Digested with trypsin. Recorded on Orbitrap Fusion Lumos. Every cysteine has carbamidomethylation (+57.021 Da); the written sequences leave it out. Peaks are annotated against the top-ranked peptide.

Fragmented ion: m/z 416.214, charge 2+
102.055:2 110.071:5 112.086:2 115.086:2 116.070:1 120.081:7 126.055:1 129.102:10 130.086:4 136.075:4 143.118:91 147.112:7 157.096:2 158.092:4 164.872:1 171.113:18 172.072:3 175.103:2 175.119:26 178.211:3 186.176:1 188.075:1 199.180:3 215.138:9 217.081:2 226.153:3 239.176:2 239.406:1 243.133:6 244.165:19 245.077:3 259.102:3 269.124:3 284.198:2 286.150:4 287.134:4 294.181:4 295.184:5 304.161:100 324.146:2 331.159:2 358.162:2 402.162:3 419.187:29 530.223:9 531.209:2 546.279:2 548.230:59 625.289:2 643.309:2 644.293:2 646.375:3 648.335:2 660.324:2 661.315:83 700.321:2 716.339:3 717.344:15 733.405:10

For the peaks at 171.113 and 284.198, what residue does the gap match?
That is a gap of 113.085, so it matches leucine or isoleucine (L/I) (residue mass 113.084).

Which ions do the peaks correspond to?
| m/z | ion |
|---|---|
| 102.055 | imm E |
| 112.086 | imm R-NH3 |
| 143.118 | a2+ |
| 158.092 | y1-NH3+ |
| 171.113 | b2+ |
| 175.119 | y1+ |
| 215.138 | internal LE-CO |
| 217.081 | internal ED-CO |
| 243.133 | internal LE |
| 245.077 | internal ED |
| 284.198 | b3+ |
| 286.150 | y2-H2O+ |
| 287.134 | y2-NH3+ |
| 304.161 | y2+ |
| 331.159 | y5++ |
| 358.162 | internal LED |
| 402.162 | y3-NH3+ |
| 419.187 | y3+ |
| 530.223 | y4-H2O+ |
| 548.230 | y4+ |
| 643.309 | y5-H2O+ |
| 644.293 | y5-NH3+ |
| 661.315 | y5+ |

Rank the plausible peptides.
GLLEDER (highly likely)